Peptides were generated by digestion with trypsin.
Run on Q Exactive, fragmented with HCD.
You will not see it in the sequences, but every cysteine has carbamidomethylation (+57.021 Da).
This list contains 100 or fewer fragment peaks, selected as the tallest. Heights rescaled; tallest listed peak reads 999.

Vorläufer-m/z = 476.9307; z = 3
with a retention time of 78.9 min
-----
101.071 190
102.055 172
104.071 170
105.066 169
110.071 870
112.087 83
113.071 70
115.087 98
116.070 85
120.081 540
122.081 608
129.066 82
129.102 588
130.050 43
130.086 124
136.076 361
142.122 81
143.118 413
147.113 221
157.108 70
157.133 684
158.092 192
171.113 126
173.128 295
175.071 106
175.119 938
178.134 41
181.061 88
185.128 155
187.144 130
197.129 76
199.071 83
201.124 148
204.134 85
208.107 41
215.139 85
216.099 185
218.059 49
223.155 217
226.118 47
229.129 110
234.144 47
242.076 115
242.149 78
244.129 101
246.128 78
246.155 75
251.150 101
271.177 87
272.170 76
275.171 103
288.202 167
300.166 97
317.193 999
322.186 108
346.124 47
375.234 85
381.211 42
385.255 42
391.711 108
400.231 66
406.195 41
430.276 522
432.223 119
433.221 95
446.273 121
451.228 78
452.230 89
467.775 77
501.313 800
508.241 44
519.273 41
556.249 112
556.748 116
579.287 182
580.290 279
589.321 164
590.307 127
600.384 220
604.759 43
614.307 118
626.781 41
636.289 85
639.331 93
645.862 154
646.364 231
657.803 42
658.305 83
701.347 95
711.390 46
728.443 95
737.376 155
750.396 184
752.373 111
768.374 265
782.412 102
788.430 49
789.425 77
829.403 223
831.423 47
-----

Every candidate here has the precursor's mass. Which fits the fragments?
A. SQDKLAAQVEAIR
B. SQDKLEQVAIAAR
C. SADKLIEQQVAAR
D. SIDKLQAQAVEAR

Select B (SQDKLEQVAIAAR).

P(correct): 0.99
Annotation:
| m/z | ion |
|---|---|
| 101.071 | Q immonium |
| 102.055 | E immonium |
| 112.087 | R-NH3 immonium |
| 157.108 | y1-H2O+ |
| 158.092 | y1-NH3+ |
| 175.119 | y1+ |
| 199.071 | b2-NH3+ |
| 216.099 | b2+ |
| 229.129 | y2-NH3+ |
| 246.155 | y2+ |
| 300.166 | y3-NH3+ |
| 317.193 | y3+ |
| 430.276 | y4+ |
| 501.313 | y5+ |
| 600.384 | y6+ |
| 701.347 | b6+ |
| 728.443 | y7+ |
| 829.403 | b7+ |